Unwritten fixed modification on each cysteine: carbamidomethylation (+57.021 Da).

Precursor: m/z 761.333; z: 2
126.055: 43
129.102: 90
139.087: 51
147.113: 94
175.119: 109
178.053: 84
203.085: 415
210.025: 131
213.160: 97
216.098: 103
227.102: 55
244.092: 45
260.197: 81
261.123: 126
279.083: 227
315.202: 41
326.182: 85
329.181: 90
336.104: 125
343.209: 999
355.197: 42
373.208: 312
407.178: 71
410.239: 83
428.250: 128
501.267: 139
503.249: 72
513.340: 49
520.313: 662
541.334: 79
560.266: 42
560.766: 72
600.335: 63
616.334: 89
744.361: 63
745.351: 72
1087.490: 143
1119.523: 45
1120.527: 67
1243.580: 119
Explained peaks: y1-H2O (129.102), y1 (147.113), b2 (279.083), b3 (336.104), y3-H2O (355.197), y3 (373.208), y5 (501.267), y6 (600.335), y10 (1087.490), y12 (1243.580)
Putative IDs:
1. M[Oxidation]MGVDENEVGAPEK | 0.55
2. MM[Oxidation]GVDENEVGAPEK | 0.45
Too few site-determining ions to place the modification firmly.
From protein: PH domain-containing protein (PLOB_00045890, A0ABN8PMJ3)

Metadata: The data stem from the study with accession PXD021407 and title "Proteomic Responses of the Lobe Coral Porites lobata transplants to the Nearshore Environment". Derived from Porites lobata. Conditions of this sample: material: coral fragment; extract: host S9 post-mitochondrial protein fraction, tryptic digest. Digestion was done with trypsin. Spectra were acquired by HCD fragmentation; the instrument was Q Exactive.